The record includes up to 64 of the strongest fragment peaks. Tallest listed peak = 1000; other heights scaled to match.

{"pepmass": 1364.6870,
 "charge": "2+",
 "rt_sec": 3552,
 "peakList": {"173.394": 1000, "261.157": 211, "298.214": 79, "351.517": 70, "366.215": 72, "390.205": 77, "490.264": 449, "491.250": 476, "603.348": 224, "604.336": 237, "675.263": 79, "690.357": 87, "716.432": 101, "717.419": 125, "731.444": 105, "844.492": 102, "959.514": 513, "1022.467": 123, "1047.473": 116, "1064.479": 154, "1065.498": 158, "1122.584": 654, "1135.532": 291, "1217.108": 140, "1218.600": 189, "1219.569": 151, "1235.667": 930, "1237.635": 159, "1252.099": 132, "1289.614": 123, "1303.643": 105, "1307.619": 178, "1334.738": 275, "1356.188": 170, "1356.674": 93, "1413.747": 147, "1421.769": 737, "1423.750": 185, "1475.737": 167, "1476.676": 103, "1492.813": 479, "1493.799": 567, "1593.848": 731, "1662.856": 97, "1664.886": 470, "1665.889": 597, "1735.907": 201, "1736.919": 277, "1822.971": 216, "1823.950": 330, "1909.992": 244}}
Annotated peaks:
* 261.157 = y2
* 390.205 = y3
* 491.250 = y4
* 604.336 = y5
* 717.419 = y6
* 959.514 = y8
* 1122.584 = y9
* 1235.667 = y10
* 1334.738 = y11
* 1421.769 = y12
* 1492.813 = y13
* 1593.848 = y14
* 1664.886 = y15
* 1735.907 = y16
* 1822.971 = y17
* 1909.992 = y18
* 298.214 = b3
* 690.357 = b6
* 1064.479 = b10
* 1135.532 = b11
* 1307.619 = b13
* 1047.473 = b10-NH3
* 1219.569 = b12-NH3
* 1289.614 = b13-H2O
* 1476.676 = b15-NH3
* 1356.188 = parent-NH3 2+
* 1665.889 = y15 isotope
* 1736.919 = y16 isotope
Assignment: LIAYNDQ(+0.98)SSAATASVLYNQLITQ(+0.98)NK
Posterior probability: 35%
Other contenders: LIAYNDQ(+0.98)SSAATASVLYN(+0.98)QLITQNK, 35%; LIAYN(+0.98)DQSSAATASVLYNQLITQ(+0.98)NK, 10%; LIAYN(+0.98)DQSSAATASVLYN(+0.98)QLITQNK, 10%
The site of the modification is ambiguous.
Taxon: Ferrimicrobium acidiphilum | Observed mass: 2727.359 Da

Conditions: Biological source: Ferrimicrobium acidiphilum DSM 19497. Experimental condition: run type: fraction series; strain: DSM 19497; material: cells; fraction: basic reverse phase fraction 01. Proteins were proteolysed with trypsin. Precursors were fragmented using HCD; instrument: Orbitrap Fusion.